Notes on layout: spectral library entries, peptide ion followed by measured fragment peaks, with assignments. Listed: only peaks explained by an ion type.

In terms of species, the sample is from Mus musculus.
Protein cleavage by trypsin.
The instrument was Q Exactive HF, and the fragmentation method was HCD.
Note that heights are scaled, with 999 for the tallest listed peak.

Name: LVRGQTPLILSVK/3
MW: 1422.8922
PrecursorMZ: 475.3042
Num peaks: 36
101.071 101 immonium Q
129.102 406 y1-H2O
130.086 359 y1-NH3
147.113 778 y1
173.128 151 int LS-CO
183.149 406 int PL-CO
185.165 322 a2
199.180 198 int LI-CO
201.123 155 int LS
211.144 424 int PL
213.160 87 b2
215.139 143 y4-NH3(2+)
227.175 207 int LI
246.182 230 y2
319.192 92 b6-H2O(2+)
324.228 246 int PLI
328.198 84 b6(2+)
333.213 555 y3
367.719 311 b7-H2O(2+)
376.724 92 b7(2+)
385.262 459 y7(2+)
426.283 87 b4
437.312 96 int PLIL
441.256 223 int VRGQ
446.297 732 y4
554.340 624 b5
559.381 999 y5
606.380 116 y11(2+)
627.395 380 a6
637.375 301 b6-H2O
655.388 647 b6
655.910 112 y12(2+)
672.465 541 y6
769.516 698 y7
837.530 91 a8
865.522 235 b8
Conf.: 0.99

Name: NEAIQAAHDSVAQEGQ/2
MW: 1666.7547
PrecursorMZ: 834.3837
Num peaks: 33
101.071 155 immonium Q
130.050 280 y1-NH3
147.076 619 y1
186.088 64 y2-H2O
187.072 230 y2-NH3
200.103 152 int QA
204.098 394 y2
216.098 134 a2
226.082 67 b2-H2O
244.092 488 b2
258.109 127 int QE
297.120 127 b3-H2O
298.106 115 b3-NH3
315.130 999 b3
329.146 116 int AQE
333.141 193 y3
428.216 103 b4
443.188 151 y4-H2O
461.199 115 y4
510.230 70 b10-H2O(2+)
532.235 102 y5
950.428 67 b9
1019.452 68 b10-H2O
1020.455 68 b10-NH3
1037.468 217 b10
1108.544 66 a11
1118.509 174 b11-H2O
1136.530 246 b11
1207.567 345 b12
1223.538 114 y12-NH3
1335.651 225 b13
1464.679 63 b14
1521.684 64 b15
Conf.: 0.99

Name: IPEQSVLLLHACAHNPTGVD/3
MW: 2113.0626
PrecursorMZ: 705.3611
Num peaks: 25
102.055 91 immonium E
110.072 999 immonium H
134.045 104 y1
183.149 194 a2
211.144 205 b2
233.114 108 y2
238.118 113 int PTG-H2O
256.128 163 int PTG
355.157 360 int PEQ
355.200 147 int PTGV
488.233 579 y5
602.279 117 y6
636.333 97 b6-H2O
644.335 102 b12-NH3(2+)
654.342 208 b6
667.667 150 y19(3+)
667.997 261 y19(3+) M+1
756.899 121 b14(2+)
767.427 257 b7
813.921 348 b15(2+)
880.516 219 b8
887.943 107 y17(2+)
952.471 102 y18(2+)
984.418 112 y10
1121.474 206 y11
Conf.: 0.99

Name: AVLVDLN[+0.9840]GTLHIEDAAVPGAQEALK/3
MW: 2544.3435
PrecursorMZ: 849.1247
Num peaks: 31
110.072 93 immonium H
129.102 79 y1-H2O
130.087 69 y1-NH3
143.118 314 a2
147.113 109 y1
171.113 515 b2
185.165 178 int VL-CO
213.160 99 int VL
226.119 60 int PGA
260.196 46 y2
284.197 489 b3
328.187 155 int LVD
355.271 56 a4
383.265 55 b4
407.226 273 y8(2+)
483.221 70 int PGAQE
554.252 96 int PGAQEA
571.318 109 y5-NH3
716.389 65 y7
774.900 72 y15(2+)
813.446 999 y8
910.475 96 y18(2+)
912.520 93 y9
967.999 142 y19(2+)
1024.535 108 y20(2+)
1054.595 72 y11
1073.529 53 y21-NH3(2+)
1082.052 180 y21(2+)
1131.590 116 y22(2+)
1298.669 92 y13
1411.732 59 y14
Conf.: 0.98

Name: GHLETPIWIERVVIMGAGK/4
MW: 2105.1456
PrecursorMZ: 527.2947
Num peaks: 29
102.055 53 immonium E
104.053 56 immonium M
110.071 51 immonium H
129.102 260 y1-H2O
130.087 121 y1-NH3
147.113 153 y1
159.091 504 immonium W
186.124 92 y2-H2O
195.088 287 b2
204.135 258 y2
215.140 51 int LE-CO
243.135 50 int LE
275.171 85 y3
308.172 126 b3
309.157 66 b6-H2O(2+)
318.161 202 b6(2+)
332.192 251 y4
437.214 105 b4
463.230 205 y5
520.252 353 b5-H2O
530.303 243 y10(2+)
538.262 598 b5
576.319 98 y6
586.845 491 y11(2+)
617.302 52 b6-H2O
635.314 93 b6
679.883 999 y12(2+)
736.425 84 y13(2+)
748.397 116 b7
Conf.: 0.99